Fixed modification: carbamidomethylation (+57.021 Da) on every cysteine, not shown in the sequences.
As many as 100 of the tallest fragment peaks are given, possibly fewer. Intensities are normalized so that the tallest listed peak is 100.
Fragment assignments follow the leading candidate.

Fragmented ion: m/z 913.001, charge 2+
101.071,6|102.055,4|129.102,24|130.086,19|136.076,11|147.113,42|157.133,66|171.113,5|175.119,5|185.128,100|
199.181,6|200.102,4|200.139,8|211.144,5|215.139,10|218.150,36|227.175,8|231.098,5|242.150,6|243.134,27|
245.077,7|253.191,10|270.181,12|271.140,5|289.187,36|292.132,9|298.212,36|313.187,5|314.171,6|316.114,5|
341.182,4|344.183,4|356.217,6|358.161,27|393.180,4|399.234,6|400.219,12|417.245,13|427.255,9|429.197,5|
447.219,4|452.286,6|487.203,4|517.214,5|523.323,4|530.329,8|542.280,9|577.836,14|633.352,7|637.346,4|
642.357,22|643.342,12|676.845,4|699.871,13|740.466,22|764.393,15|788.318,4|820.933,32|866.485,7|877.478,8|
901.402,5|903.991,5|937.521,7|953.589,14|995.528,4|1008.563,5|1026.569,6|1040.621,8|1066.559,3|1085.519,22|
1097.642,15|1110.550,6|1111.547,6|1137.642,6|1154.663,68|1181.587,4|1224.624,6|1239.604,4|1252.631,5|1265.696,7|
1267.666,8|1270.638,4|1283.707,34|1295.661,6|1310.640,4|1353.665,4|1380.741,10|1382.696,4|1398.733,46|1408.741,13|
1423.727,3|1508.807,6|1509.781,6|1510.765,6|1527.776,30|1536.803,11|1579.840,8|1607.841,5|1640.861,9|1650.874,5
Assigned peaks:
ion	m/z
b2	185.128
y12	1154.663
a2	157.133
y14	1398.733
y1	147.113
y2	218.150
b3	298.212
y3	289.187
y13	1283.707
y16²⁺	820.933
y15	1527.776
int LE	243.134
int LED	358.161
y1-H2O	129.102
b11	1085.519
y13²⁺	642.357
y7	740.466
y1-NH3	130.086
y11	1097.642
y15²⁺	764.393
y9	953.589
y12²⁺	577.836
y4	417.245
b14	1408.741
y14²⁺	699.871
y4-NH3	400.219
b15	1536.803
a14	1380.741
int LE-CO	215.139
b5	542.280
b4	427.255
y16	1640.861
y10	1040.621
y5	530.329
y17²⁺	877.478
int LL	227.175
a16	1579.840
y2-H2O	200.139
a13	1267.666
y13-H2O	1265.696
y13-H2O²⁺	633.352
int ED	245.077
a15	1508.807
int LQ	242.150
y4-H2O	399.234
y12-NH3	1137.642
int LL-CO	199.181
immonium Q	101.071
b13	1295.661
int LLE	356.217
int PLLQ	452.286
int QAA	271.140
int PL	211.144
prec-H2O²⁺	903.991
b16	1607.841
int LQA	313.187
int LEDE	487.203
immonium E	102.055
int PLLQA	523.323
int QA	200.102
Best match: ALLEDEGGSGRPLLQAAK (secure)
Mods: none
Monoisotopic mass: 1823.9741 Da
Cleavages seen: 15 of 17
Order taken from the database: G10-R11, P12-L13

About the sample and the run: Source species: Homo sapiens. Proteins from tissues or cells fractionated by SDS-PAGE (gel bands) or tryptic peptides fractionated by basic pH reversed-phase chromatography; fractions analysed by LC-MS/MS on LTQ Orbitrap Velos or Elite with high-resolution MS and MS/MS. The sample: clinical group: histologically normal; time: adult; material: lung; extract: basic reversed-phase peptide fractionation; method: basic reversed-phase fractionation, LTQ Orbitrap Velos; fraction: 08. Dissociation method: HCD.